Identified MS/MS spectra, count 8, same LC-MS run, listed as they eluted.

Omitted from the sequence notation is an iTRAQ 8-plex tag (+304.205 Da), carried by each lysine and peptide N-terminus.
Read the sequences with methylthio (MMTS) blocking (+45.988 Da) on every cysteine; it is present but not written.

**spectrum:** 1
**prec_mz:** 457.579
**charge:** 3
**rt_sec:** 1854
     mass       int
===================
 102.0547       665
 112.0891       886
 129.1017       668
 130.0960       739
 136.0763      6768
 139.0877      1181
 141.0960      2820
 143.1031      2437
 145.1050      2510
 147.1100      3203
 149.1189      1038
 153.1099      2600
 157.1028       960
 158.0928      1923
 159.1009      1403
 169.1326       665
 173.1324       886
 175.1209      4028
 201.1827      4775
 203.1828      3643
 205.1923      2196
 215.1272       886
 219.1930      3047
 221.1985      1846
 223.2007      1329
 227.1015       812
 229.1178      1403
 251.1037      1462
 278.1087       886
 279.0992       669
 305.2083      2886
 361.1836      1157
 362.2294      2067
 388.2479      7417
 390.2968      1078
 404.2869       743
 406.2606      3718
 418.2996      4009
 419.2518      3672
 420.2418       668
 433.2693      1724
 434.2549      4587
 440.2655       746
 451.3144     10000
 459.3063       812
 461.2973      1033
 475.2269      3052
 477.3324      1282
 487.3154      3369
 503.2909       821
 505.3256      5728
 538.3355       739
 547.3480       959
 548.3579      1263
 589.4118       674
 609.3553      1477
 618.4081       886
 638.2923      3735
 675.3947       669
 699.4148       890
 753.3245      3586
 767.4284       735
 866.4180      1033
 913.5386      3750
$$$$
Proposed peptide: TVIDYNGER
Confidence: high, 99%
Other candidates: nothing close
Cleavages seen: 7 of 8
Assigned peaks: 102.0547 -> E immonium | 136.0763 -> Y immonium | 158.0928 -> y_1-NH3 | 175.1209 -> y_1 | 361.1836 -> y_3 | 406.2606 -> b_1 | 475.2269 -> y_4 | 477.3324 -> a_2 | 487.3154 -> b_2-H2O | 505.3256 -> b_2 | 618.4081 -> b_3 | 638.2923 -> y_5 | 753.3245 -> y_6

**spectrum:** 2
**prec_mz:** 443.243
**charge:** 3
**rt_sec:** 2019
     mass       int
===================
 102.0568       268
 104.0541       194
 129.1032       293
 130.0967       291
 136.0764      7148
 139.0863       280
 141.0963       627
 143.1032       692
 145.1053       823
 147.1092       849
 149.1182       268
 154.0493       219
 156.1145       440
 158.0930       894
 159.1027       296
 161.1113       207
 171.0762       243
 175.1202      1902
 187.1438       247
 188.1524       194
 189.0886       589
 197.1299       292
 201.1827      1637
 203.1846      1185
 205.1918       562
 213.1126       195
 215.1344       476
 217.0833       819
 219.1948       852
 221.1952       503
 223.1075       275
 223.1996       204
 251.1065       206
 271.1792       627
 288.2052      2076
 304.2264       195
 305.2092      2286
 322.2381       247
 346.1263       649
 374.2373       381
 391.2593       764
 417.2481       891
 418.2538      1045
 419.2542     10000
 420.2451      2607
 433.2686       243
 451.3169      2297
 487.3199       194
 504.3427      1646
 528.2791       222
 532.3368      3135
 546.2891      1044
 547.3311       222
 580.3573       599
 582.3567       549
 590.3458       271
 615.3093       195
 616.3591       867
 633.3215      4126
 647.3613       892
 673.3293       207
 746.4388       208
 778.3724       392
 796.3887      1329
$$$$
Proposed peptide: NIYSEELR
Confidence: high, 99%
Other candidates: nothing close
Cleavages seen: 7 of 7
Assigned peaks: 102.0568 -> E immonium | 136.0764 -> Y immonium | 158.0930 -> y_1-NH3 | 175.1202 -> y_1 | 189.0886 -> int. SE-CO | 217.0833 -> int. SE | 271.1792 -> y_2-NH3 | 288.2052 -> y_2 | 346.1263 -> int. SEE | 391.2593 -> a_1 | 417.2481 -> y_3 | 419.2542 -> b_1 | 504.3427 -> a_2 | 528.2791 -> y_4-H2O | 532.3368 -> b_2 | 546.2891 -> y_4 | 615.3093 -> y_5-H2O | 633.3215 -> y_5 | 778.3724 -> y_6-H2O | 796.3887 -> y_6

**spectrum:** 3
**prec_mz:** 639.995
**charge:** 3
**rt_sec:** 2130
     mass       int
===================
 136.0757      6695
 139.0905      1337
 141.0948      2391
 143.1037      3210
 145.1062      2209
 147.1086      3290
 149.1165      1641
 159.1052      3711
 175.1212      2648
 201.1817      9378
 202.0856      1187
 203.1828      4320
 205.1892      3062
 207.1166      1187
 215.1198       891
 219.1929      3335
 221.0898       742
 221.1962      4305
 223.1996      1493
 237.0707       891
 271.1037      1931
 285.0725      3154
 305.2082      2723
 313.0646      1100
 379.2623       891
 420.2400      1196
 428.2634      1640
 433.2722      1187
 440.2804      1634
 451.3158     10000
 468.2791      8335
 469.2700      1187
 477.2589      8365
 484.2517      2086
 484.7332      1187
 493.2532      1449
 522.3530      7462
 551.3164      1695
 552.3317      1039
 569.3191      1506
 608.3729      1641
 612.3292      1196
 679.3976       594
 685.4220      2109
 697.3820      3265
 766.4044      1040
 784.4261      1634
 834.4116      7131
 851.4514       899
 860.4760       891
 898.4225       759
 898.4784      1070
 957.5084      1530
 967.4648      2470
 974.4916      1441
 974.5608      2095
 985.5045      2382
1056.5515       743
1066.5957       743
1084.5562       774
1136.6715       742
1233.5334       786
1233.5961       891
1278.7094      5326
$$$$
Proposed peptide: YTQSNSVCYAK
Confidence: high, 99%
Other candidates: nothing close
Cleavages seen: 9 of 10
Assigned peaks: 136.0757 -> Y immonium | 440.2804 -> a_1 | 451.3158 -> y_1 | 468.2791 -> b_1 | 522.3530 -> y_2 | 551.3164 -> b_2-H2O | 569.3191 -> b_2 | 685.4220 -> y_3 | 697.3820 -> b_3 | 766.4044 -> b_4-H2O | 784.4261 -> b_4 | 834.4116 -> y_4 | 967.4648 -> b_6-H2O | 985.5045 -> b_6 | 1084.5562 -> b_7 | 1233.5334 -> b_8

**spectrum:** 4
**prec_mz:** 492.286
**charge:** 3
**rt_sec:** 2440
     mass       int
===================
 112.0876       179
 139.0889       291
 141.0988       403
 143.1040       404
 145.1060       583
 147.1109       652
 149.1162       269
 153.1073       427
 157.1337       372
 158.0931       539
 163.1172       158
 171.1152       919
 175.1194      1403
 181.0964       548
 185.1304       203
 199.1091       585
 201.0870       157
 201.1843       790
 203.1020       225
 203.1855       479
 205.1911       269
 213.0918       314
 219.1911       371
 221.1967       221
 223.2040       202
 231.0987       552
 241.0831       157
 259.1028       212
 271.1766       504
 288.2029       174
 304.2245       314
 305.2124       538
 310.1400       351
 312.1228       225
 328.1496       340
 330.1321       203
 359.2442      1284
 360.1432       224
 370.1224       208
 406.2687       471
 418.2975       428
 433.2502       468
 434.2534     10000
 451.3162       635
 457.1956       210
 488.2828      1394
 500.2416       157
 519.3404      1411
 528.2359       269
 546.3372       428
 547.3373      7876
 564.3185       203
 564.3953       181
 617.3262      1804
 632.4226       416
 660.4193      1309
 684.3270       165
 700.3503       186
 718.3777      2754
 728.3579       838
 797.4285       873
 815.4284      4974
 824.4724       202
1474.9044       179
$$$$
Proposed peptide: ELIPTEEALR
Confidence: high, 99%
Other candidates: nothing close
Cleavages seen: 9 of 9
Assigned peaks: 112.0876 -> R-NH3 immonium | 157.1337 -> int. AL-CO | 158.0931 -> y_1-NH3 | 175.1194 -> y_1 | 181.0964 -> int. PT-H2O | 185.1304 -> int. AL | 199.1091 -> int. PT | 201.0870 -> int. EA | 203.1020 -> int. TE-CO | 231.0987 -> int. TE | 271.1766 -> y_2-NH3 | 288.2029 -> y_2 | 305.2124 -> intact tag | 310.1400 -> int. PTE-H2O | 328.1496 -> int. PTE | 330.1321 -> int. EEA | 359.2442 -> y_3 | 360.1432 -> int. TEE | 434.2534 -> b_1 | 457.1956 -> int. PTEE | 488.2828 -> y_4 | 519.3404 -> a_2 | 547.3373 -> b_2 | 617.3262 -> y_5 | 632.4226 -> a_3 | 660.4193 -> b_3 | 700.3503 -> y_6-H2O | 718.3777 -> y_6 | 797.4285 -> y_7-H2O | 815.4284 -> y_7

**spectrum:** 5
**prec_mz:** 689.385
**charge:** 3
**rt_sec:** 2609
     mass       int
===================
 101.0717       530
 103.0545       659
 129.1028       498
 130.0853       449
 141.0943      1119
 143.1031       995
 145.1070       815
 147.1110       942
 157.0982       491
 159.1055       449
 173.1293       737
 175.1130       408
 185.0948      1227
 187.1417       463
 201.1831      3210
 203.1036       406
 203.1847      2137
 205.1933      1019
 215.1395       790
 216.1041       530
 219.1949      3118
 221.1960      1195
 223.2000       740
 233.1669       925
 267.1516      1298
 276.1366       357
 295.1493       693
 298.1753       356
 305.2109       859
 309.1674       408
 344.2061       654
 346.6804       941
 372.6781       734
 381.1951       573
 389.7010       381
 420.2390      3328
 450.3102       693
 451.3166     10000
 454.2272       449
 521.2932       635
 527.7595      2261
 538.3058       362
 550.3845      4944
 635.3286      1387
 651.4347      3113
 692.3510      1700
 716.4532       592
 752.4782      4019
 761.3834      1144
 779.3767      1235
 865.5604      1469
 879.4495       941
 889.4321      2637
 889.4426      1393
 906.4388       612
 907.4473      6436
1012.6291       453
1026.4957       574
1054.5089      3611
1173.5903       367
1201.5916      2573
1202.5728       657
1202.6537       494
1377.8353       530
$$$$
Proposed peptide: DTNGSQFFITTVK
Confidence: high, 99%
Other candidates: nothing close
Cleavages seen: 12 of 12
Assigned peaks: 101.0717 -> Q immonium | 187.1417 -> int. IT-CO | 203.1036 -> int. TT | 215.1395 -> int. IT | 305.2109 -> intact tag | 420.2390 -> b_1 | 451.3166 -> y_1 | 521.2932 -> b_2 | 550.3845 -> y_2 | 635.3286 -> b_3 | 651.4347 -> y_3 | 692.3510 -> b_4 | 752.4782 -> y_4 | 761.3834 -> b_5-H2O | 779.3767 -> b_5 | 865.5604 -> y_5 | 879.4495 -> a_6 | 889.4321 -> b_6-H2O | 907.4473 -> b_6 | 1012.6291 -> y_6 | 1054.5089 -> b_7 | 1201.5916 -> b_8

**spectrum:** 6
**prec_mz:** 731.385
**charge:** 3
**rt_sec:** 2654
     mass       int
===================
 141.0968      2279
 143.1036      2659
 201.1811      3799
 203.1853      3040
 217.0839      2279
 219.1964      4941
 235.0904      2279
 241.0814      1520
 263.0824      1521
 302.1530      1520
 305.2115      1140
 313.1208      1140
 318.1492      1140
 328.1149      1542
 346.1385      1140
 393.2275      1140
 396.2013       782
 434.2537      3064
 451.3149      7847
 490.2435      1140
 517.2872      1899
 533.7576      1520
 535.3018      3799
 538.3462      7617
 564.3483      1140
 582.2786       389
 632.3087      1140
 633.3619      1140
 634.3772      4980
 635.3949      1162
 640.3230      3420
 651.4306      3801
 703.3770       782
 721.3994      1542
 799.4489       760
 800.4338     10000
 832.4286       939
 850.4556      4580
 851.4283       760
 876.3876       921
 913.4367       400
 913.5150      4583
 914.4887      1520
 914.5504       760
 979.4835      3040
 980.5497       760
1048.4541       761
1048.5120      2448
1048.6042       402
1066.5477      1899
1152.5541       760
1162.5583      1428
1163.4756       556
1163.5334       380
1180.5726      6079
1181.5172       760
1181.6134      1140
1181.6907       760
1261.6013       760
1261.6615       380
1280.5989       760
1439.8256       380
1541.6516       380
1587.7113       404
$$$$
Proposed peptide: ETVSEESNVLCLSK
Confidence: high, 99%
Other candidates: nothing close
Cleavages seen: 12 of 13
Assigned peaks: 305.2115 -> intact tag | 434.2537 -> b_1 | 451.3149 -> y_1 | 517.2872 -> b_2-H2O | 535.3018 -> b_2 | 538.3462 -> y_2 | 634.3772 -> b_3 | 651.4306 -> y_3 | 721.3994 -> b_4 | 800.4338 -> y_4 | 832.4286 -> b_5-H2O | 850.4556 -> b_5 | 913.5150 -> y_5 | 979.4835 -> b_6 | 1048.5120 -> b_7-H2O | 1162.5583 -> b_8-H2O | 1163.5334 -> b_8-NH3 | 1180.5726 -> b_8 | 1261.6013 -> b_9-H2O

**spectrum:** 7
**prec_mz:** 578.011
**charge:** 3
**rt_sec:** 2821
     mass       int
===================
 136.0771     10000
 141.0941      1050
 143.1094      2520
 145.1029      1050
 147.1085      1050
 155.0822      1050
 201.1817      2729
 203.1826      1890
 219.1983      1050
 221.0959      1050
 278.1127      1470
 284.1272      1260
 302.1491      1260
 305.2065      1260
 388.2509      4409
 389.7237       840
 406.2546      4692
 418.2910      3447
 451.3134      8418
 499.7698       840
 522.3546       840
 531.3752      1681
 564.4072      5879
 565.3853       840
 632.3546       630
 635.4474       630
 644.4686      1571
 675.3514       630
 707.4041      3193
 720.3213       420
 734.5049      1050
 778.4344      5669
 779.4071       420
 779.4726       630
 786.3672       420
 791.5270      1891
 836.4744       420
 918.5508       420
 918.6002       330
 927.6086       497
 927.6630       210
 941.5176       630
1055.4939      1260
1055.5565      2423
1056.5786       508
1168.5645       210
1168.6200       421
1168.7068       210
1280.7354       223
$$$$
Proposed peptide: TPFGAYGGLLK
Confidence: high, 99%
Other candidates: nothing close
Cleavages seen: 8 of 10
Assigned peaks: 136.0771 -> Y immonium | 278.1127 -> int. YGG | 302.1491 -> int. PFG | 406.2546 -> b_1 | 451.3134 -> y_1 | 564.4072 -> y_2 | 707.4041 -> b_4 | 734.5049 -> y_4 | 778.4344 -> b_5 | 791.5270 -> y_5 | 941.5176 -> b_6 | 1055.5565 -> b_8 | 1168.6200 -> b_9

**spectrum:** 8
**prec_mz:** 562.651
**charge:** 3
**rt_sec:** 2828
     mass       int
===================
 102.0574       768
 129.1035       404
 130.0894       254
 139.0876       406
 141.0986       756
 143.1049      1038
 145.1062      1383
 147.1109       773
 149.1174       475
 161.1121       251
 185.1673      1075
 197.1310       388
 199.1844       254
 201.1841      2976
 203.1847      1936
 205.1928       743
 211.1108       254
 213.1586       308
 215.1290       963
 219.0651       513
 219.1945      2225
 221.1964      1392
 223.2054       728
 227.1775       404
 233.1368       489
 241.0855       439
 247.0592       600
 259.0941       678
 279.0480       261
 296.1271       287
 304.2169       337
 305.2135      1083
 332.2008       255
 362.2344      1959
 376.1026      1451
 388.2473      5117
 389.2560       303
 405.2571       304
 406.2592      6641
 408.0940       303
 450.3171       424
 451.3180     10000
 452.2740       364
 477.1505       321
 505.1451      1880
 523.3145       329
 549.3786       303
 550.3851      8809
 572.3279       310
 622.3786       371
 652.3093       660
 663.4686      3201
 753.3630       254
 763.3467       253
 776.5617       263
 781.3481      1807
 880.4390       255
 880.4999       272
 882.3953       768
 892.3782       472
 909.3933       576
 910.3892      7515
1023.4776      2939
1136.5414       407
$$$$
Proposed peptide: TPCEEILVK
Confidence: high, 99%
Other candidates: nothing close
Cleavages seen: 7 of 8
Assigned peaks: 213.1586 -> int. LV | 259.0941 -> int. EE | 279.0480 -> int. CE | 305.2135 -> intact tag | 406.2592 -> b_1 | 451.3180 -> y_1 | 550.3851 -> y_2 | 652.3093 -> b_3 | 663.4686 -> y_3 | 763.3467 -> b_4-H2O | 776.5617 -> y_4 | 781.3481 -> b_4 | 882.3953 -> a_5 | 892.3782 -> b_5-H2O | 910.3892 -> b_5 | 1023.4776 -> b_6

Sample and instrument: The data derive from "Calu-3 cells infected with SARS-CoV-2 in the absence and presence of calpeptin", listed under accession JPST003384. Origin (species): Homo sapiens. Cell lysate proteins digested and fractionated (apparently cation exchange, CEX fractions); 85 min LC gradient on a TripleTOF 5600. The sample: strain: Calu-3; material: cells. Digestion protease: trypsin. Analysis was carried out on TripleTOF 5600.